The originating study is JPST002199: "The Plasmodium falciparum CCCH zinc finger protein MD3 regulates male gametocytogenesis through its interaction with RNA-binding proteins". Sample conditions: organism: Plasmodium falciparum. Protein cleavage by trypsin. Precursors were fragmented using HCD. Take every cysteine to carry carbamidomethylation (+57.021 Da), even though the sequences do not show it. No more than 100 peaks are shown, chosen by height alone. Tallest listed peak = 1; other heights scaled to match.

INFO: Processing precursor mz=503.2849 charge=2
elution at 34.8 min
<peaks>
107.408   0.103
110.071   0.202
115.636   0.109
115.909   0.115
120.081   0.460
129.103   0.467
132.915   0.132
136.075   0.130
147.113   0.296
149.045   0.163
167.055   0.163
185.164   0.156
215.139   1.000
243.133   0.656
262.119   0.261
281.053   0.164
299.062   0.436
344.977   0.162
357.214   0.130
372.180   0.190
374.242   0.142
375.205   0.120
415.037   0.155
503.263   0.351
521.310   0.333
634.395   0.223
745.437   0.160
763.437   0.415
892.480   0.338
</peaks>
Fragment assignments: 215.14 [a2] | 243.13 [b2] | 129.10 [y1-H2O] | 120.08 [immonium F] | 763.44 [y6] | 892.48 [y7] | 521.31 [y4] | 147.11 [y1] | 262.12 [internal FN] | 634.40 [y5] | 372.18 [b3] | 745.44 [y6-H2O] | 374.24 [y3] | 357.21 [y3-NH3] | 375.21 [internal IFN]
Peptide call: LEEIFNLK
Assignment confidence: 98%
PTMs: none; Monoisotopic mass: 1004.5542 Da; Mass error: +1.0 ppm; Observed mass: 1004.555 Da